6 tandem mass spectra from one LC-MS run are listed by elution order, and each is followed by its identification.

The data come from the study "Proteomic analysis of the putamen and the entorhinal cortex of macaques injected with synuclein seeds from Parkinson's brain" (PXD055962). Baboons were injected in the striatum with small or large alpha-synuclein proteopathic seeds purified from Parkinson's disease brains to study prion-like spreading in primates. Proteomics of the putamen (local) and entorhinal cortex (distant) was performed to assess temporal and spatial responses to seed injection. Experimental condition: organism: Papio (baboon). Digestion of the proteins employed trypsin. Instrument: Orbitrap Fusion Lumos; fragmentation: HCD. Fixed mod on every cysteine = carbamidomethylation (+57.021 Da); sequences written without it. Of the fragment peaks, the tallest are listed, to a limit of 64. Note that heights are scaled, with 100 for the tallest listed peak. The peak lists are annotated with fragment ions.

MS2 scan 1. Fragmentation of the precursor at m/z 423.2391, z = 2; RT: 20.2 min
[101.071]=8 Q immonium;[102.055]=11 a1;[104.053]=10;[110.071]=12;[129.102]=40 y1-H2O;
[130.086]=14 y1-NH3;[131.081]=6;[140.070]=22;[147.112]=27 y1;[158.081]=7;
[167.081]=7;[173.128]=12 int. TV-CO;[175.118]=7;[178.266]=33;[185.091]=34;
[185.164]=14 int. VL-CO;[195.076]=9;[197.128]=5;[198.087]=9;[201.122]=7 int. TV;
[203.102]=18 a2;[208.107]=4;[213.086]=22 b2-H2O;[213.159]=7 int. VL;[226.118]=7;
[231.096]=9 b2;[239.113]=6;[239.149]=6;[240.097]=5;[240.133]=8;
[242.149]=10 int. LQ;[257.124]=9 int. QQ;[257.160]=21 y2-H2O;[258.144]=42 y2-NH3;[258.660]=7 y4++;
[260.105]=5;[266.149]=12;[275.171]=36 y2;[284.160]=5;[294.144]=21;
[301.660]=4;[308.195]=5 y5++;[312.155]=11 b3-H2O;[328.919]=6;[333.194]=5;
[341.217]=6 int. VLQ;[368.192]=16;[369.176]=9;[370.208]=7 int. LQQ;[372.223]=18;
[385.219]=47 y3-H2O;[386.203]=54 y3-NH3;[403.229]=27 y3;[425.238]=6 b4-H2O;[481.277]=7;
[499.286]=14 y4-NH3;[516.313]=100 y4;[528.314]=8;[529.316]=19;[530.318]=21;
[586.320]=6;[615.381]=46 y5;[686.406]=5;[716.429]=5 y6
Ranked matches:
1) ETVLQQK 99%
PTMs: none
Calculated mass: 844.4654 Da
Error: -2.1 ppm
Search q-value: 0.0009
Precursor neutral mass: 844.464 Da

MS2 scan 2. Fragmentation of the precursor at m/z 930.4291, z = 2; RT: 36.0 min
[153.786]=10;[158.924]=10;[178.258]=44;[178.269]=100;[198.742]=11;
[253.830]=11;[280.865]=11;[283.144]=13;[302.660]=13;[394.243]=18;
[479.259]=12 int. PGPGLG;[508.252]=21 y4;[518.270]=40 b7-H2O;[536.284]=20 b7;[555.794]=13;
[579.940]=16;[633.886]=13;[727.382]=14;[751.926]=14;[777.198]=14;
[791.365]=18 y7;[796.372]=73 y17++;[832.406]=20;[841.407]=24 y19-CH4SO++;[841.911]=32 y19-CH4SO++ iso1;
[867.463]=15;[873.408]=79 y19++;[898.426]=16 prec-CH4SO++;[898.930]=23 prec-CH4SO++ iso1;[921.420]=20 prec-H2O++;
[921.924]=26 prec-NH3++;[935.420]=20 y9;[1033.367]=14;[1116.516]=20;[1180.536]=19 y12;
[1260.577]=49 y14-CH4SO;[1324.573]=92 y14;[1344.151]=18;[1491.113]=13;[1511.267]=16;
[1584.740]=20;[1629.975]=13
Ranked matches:
1) GGPGPGLGSGSTSGPADSVM[+15.9949]R 90%
PTMs: oxidation on M20
Calculated mass: 1858.8479 Da
Error: -2.3 ppm
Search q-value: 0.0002
Precursor neutral mass: 1858.844 Da

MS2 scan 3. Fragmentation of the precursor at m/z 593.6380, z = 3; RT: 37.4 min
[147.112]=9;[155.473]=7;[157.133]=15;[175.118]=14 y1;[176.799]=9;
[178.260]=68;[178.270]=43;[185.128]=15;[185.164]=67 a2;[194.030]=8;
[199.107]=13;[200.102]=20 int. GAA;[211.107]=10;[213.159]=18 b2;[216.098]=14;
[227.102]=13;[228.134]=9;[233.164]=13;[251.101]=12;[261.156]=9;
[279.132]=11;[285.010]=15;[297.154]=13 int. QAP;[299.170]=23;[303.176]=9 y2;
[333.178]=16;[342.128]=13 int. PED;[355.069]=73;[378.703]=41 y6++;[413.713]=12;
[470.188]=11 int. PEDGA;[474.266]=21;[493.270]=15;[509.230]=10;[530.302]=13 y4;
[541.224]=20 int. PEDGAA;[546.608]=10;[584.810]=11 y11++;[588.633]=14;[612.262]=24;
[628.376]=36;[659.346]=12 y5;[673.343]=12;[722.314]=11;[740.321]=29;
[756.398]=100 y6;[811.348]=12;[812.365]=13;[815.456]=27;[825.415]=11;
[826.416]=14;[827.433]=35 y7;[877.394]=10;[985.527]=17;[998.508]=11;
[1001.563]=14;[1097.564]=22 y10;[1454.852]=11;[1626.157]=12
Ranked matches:
1) VIPEDGAAAQAPEQVQR 99%
PTMs: none
Calculated mass: 1777.8959 Da
Error: -2.1 ppm
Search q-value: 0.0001
Precursor neutral mass: 1777.892 Da

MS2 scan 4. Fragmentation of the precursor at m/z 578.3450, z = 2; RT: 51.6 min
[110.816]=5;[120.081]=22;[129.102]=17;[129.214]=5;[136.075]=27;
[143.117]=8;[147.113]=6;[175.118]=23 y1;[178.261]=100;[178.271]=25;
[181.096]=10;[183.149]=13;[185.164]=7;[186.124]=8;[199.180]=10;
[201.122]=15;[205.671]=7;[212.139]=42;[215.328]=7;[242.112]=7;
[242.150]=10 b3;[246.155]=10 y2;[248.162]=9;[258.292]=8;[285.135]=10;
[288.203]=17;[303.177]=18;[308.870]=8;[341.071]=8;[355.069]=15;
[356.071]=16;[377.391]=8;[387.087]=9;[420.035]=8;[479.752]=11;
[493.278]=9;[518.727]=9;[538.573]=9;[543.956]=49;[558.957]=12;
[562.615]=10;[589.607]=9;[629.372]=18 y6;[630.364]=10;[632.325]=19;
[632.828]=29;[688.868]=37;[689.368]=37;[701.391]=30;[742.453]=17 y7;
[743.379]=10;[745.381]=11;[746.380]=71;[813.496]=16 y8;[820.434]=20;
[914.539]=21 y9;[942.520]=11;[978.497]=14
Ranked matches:
1) AGLTALQLAAAR 90%
PTMs: none
Calculated mass: 1154.6772 Da
Error: -1.5 ppm
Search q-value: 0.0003
Precursor neutral mass: 1154.675 Da

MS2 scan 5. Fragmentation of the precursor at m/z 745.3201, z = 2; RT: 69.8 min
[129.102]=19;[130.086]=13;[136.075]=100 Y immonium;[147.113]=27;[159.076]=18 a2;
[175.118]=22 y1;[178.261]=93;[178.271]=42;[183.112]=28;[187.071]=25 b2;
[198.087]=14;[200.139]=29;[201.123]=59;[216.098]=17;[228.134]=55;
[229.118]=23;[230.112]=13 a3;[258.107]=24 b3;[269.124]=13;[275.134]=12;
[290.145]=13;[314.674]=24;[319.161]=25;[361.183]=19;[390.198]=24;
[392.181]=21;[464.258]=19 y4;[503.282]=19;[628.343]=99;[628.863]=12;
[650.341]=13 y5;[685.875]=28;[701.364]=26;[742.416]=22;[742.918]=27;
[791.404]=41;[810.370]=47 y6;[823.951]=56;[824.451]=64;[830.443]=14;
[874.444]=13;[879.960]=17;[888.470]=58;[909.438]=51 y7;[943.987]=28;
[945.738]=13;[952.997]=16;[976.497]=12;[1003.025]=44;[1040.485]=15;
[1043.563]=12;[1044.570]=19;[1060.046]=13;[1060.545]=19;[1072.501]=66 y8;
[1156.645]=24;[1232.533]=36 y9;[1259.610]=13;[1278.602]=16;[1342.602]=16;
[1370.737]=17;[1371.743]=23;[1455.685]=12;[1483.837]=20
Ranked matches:
1) DAACYVCWAFAR 99%
PTMs: only the fixed ones
Calculated mass: 1488.6278 Da
Error: -1.5 ppm
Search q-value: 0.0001
Precursor neutral mass: 1488.626 Da
Probable co-eluting peptide: INTQEYLDVLGRPMVLAGDK/3 at m/z 744.73, with 147.113: y1; 228.134: b2; 319.161: y3; 390.198: y4; 503.282: y5; 830.443: y8; 1043.563: y10; 1156.645: y11; 1370.737: y13

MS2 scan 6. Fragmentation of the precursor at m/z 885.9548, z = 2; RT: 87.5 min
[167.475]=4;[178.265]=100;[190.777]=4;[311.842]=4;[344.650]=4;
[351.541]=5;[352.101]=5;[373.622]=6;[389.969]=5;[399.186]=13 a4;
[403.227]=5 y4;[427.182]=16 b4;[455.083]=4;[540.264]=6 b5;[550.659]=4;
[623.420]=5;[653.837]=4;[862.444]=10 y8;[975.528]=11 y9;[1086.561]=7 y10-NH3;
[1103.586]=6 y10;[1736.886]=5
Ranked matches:
1) [-17.0265]-QTDVLQQLSIQMANAK 90%
PTMs: cyclisation to pyroglutamate on the N-terminus
Calculated mass: 1769.8982 Da
Error: -1.8 ppm
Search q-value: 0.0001
Precursor neutral mass: 1769.895 Da